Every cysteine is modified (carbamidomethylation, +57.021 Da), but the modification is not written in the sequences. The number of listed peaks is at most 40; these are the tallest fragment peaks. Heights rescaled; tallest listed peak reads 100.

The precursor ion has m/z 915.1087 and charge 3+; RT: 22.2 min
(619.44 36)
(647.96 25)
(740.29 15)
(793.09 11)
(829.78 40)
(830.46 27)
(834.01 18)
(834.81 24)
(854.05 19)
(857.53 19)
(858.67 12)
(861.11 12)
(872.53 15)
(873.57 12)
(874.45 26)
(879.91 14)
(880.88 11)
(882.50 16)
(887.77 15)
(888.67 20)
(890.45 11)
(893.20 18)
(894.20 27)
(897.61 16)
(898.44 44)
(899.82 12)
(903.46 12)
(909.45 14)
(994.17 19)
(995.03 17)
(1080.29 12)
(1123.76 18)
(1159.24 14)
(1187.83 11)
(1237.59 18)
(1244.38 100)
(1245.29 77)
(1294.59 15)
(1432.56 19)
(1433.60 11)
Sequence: QGAP[Oxidation]GASGDRGP[Oxidation]P[Oxidation]GPVGPP[Oxidation]GLTGPAGEP[Oxidation]GR
Confidence: 20%
Other candidates: QGAP[Oxidation]GASGDRGPP[Oxidation]GP[Oxidation]VGPP[Oxidation]GLTGPAGEP[Oxidation]GR, 10%
Localization is not certain.
Neutral mass: 2742.304 Da
Identified fragments (top candidate): y27^2 at 1244.38, y27^3 at 829.78, y13^2 at 619.44, y14^2 at 647.96, y21^2 at 994.17, y9 at 857.53, y13 at 1237.59, y24^2 at 1123.76, y14 at 1294.59, y19^2 or b20^2 at 887.77, b9-NH3 at 740.29, y29^3 at 872.53, y25^2 at 1159.24, precursor-H2O^3 at 909.45, y9 iso1 at 858.67, y23^2 at 1080.29, y26^2 at 1187.83

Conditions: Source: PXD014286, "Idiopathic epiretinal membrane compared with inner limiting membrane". Species: Homo sapiens. Conditions of this sample: material: epiretinal membrane; clinical group: idiopathic epiretinal membrane. Protein cleavage by trypsin. Instrument used: Orbitrap Fusion. Fragmentation used: CID. Fragments were measured at unit resolution, so match them within 0.5 m/z.